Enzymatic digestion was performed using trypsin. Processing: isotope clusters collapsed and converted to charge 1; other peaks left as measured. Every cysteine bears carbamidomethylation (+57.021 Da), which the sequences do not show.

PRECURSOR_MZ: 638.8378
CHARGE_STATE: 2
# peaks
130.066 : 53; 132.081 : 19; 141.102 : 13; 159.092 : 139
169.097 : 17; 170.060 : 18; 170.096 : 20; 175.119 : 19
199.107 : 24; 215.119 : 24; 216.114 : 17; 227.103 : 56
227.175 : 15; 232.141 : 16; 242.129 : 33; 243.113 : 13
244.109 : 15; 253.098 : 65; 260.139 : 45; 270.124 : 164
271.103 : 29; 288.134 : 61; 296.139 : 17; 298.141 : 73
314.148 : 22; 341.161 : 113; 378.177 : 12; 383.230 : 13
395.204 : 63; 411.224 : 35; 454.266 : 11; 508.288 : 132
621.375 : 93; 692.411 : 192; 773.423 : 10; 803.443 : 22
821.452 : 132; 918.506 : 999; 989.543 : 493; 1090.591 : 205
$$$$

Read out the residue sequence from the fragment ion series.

Given a precursor m/z of 638.8378 and a charge of 2+, the neutral mass equals 1275.661 Da.

The y ladder begins at 19.018 (water plus a proton) and is read from the C-terminus:
y1 175.119: +156.101 = R
y2 232.141: +57.022 = G
y3 395.204: +163.063 = Y
y4 508.288: +113.084 = L/I
y5 621.375: +113.087 = L/I
y6 692.411: +71.036 = A
y7 821.452: +129.041 = E
y8 918.506: +97.054 = P
y9 989.543: +71.037 = A
y10 1090.591: +101.048 = T
From the end of the y ladder to the whole peptide (MH+): 186.08 = W

The spectrum is assigned to WTAPEAIIYGR, calculated mass 1275.661 Da. These steps cannot tell L from I.

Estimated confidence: 99%
Ions assigned: 141.102 [AP-CO internal], 159.092 [imm W], 169.097 [AP internal], 175.119 [y1+], 199.107 [PE-CO internal], 227.103 [PE internal], 227.175 [II internal], 232.141 [y2+], 260.139 [a2+], 270.124 [b2-H2O+], 288.134 [b2+], 298.141 [APE internal], 341.161 [b3-H2O+], 378.177 [y3-NH3+], 395.204 [y3+], 411.224 [PEAI internal], 508.288 [y4+], 621.375 [y5+], 692.411 [y6+], 803.443 [y7-H2O+], 821.452 [y7+], 918.506 [y8+], 989.543 [y9+], 1090.591 [y10+]